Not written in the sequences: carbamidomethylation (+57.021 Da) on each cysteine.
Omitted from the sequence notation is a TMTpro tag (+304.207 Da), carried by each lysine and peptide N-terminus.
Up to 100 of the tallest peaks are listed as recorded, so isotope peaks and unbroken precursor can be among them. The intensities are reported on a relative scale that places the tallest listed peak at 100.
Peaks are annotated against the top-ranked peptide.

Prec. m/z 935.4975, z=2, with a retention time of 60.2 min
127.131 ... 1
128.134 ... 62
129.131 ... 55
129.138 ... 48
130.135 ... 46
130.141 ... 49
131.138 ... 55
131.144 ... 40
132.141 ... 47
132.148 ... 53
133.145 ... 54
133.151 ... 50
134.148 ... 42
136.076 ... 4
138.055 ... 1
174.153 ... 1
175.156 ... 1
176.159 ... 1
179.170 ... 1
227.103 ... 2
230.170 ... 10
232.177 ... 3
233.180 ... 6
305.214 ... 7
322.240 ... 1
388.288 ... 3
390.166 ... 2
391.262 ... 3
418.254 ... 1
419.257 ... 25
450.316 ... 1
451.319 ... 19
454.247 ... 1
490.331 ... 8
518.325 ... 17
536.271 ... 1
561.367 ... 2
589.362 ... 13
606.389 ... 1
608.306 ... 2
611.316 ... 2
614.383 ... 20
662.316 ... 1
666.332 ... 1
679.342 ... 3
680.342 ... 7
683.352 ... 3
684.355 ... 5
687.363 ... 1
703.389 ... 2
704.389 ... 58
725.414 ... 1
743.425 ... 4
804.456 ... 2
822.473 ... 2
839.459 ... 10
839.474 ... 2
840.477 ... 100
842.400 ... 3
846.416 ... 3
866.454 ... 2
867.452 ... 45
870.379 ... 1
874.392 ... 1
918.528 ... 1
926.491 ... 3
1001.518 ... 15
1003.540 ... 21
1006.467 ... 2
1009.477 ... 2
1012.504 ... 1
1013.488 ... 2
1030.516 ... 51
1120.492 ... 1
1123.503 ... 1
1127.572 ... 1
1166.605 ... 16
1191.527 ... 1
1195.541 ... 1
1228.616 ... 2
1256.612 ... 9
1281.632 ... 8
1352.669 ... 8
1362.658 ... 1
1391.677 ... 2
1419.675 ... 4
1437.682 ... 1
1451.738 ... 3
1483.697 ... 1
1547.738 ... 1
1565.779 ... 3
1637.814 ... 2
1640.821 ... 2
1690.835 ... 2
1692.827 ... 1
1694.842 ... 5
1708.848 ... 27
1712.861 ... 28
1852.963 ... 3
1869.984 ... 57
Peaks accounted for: 451.32 y1+ +K, 614.38 y2+ +Y, 743.43 y3+ +E, 840.48 y4+ +P, 1003.54 y5+ +Y, 1166.61 y6+ +Y, 1281.63 y7+ +D, 1352.67 y8+ +A, 1451.74 y9+ +V, 419.26 b1+ +N, 518.33 b2+ +V, 589.36 b3+ +A, 704.39 b4+ +D, 867.45 b5+ +Y, 1030.52 b6+ +Y, 1127.57 b7+ +P, 1256.61 b8+ +E, 1419.68 b9+ +Y, 725.41 y3-H2O+, 822.47 y4-H2O+, 687.36 b4-NH3+, 1012.50 b6-H2O+, 1013.49 b6-NH3+, 391.26 a1+, 490.33 a2+, 561.37 a3+, 839.46 a5+, 1228.62 a8+, 1391.68 a9+, 926.49 prec-H2O++, 1869.98 prec+, 227.10 int(PE), 390.17 int(YPE), 136.08 Imm-Y, 305.21 tag ion, 127.13 reporter ion, 128.13 reporter ion, 129.13 reporter ion, 129.14 reporter ion, 130.14 reporter ion, 130.14 reporter ion, 131.14 reporter ion, 131.14 reporter ion, 132.14 reporter ion, 132.15 reporter ion, 133.15 reporter ion, 133.15 reporter ion, 134.15 reporter ion
Possible identities:
1. NVADYYPEYK, 99%
Modified residues: only the fixed ones | Calculated monoisotopic mass: 1868.9806 Da | Precursor mass error: -0.1 ppm | Bond coverage: 9 of 9 | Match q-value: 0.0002 | Protein match: ATPase H+ transporting V0 subunit D1 (Atp6v0d1, F7FFW7) | Position in protein: 328-337 | Taxon: Rattus norvegicus | Observed mass: 1868.980 Da | Order not shown by the fragments: none

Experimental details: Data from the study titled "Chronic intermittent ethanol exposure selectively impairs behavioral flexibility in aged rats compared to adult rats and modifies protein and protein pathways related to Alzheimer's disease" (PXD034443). Organism(s): Rattus norvegicus. Experimental condition: material: hippocampus; time: aged (70 weeks old at start); tmt mix: ethanol gavage and water gavage rats; fraction: 24. Protease for the digest: trypsin. MS used: Q Exactive HF.